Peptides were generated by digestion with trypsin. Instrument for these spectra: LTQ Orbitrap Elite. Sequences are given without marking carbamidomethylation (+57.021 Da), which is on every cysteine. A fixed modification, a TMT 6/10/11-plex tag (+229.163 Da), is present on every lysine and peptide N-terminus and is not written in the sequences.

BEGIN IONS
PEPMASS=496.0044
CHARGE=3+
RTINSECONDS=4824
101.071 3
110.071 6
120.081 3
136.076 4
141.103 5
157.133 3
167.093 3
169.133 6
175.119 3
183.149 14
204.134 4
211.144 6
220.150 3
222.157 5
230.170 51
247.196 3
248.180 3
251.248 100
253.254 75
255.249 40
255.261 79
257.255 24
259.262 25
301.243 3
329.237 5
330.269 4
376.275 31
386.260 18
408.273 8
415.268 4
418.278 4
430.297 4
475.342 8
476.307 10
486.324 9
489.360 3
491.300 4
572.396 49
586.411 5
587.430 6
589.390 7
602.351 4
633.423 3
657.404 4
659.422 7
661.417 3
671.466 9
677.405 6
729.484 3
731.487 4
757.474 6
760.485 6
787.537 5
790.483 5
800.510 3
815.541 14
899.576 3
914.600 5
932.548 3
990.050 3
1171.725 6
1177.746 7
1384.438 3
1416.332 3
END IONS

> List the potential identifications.
- KVEVPVK | 0.99

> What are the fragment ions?
whole tag at 230.170, y1 at 376.275, b3++ at 408.273, y2 at 475.342, y3 at 572.396, b1 at 587.430, y4 at 671.466, a3 at 787.537, y5 at 800.510, b3 at 815.541, y6 at 899.576, b4 at 914.600

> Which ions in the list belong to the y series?
y1, y2, y3, y4, y5 and y6.